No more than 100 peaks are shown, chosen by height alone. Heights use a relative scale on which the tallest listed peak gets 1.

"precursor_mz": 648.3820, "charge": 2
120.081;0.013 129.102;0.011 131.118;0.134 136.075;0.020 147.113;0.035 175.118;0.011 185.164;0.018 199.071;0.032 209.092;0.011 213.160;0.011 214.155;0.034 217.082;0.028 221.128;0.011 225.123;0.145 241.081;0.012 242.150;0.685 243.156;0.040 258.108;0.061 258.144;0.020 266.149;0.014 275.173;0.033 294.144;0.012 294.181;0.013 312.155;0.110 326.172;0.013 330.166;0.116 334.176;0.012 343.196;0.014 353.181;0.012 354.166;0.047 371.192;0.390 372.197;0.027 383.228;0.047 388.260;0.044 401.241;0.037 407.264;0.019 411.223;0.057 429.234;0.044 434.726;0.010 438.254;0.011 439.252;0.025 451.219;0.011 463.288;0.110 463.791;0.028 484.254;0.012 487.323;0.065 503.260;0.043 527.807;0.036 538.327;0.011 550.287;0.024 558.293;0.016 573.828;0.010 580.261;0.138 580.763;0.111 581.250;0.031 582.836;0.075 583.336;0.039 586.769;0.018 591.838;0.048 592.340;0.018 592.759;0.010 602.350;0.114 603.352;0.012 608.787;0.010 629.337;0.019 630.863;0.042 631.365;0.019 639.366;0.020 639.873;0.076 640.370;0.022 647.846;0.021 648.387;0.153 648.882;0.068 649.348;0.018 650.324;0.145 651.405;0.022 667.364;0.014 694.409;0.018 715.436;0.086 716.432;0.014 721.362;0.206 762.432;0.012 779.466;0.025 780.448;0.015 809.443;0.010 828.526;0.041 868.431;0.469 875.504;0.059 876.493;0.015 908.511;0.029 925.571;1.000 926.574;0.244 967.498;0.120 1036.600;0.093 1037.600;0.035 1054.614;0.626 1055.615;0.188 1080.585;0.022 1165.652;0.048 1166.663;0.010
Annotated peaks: y1 147.113 | y2 275.173 | y3 388.260 | y4 487.323 | y5 602.350 | y6 715.436 | y7 828.526 | y8 925.571 | y8 2+ 463.288 | y9 1054.614 | y9 2+ 527.807 | y10 2+ 591.838 | b2 242.150 | b3 371.192 | b6 694.409 | b7 809.443 | b8 908.511 | y1-H2O 129.102 | y2-NH3 258.144 | y9-H2O 1036.600 | y10-NH3 1165.652 | y10-H2O 2+ 582.836 | b2-NH3 225.123 | b3-H2O 353.181 | b3-NH3 354.166 | b4-NH3 451.219 | a2 214.155 | a3 343.196 | precursor-H2O 2+ 639.366 | precursor-NH3 2+ 639.873 | int. VL-CO 185.164 | int. VL 213.160 | int. QE 258.108 | int. PLLD 439.252 | int. PLLDV 538.327 | int. PLLDVL 651.405 | b2 13C 243.156 | b3 13C 372.197 | y8 2+ 13C 463.791 | y10-H2O 2+ 13C 583.336 | y10 2+ 13C 592.340 | y5 13C 603.352 | precursor-NH3 2+ 13C 640.370 | y8 13C 926.574 | y9-H2O 13C 1037.600 | y9 13C 1055.615 | y10-NH3 13C 1166.663
Call: LQEPLLDVLQK
Confidence: confident
Modifications: none
Molecular formula: C59H102N14O18
Error: -0.2 ppm
Intensity explained: 64%
Neutral mass: 1294.749 Da
Residues the ladder does not order: none
Likely also present: ESLVFAFDVNR/2 at m/z 648.83, with y1 175.118 | b2 217.082 | b3 330.166 | b4 429.234 | y4 503.260 | y5 650.324 | y6 721.362 | y7 868.431 | y8 967.498 | y9 1080.585

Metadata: Sample details: run type: standard. Fragmentation type: HCD. These are synthetic peptides, not a digest.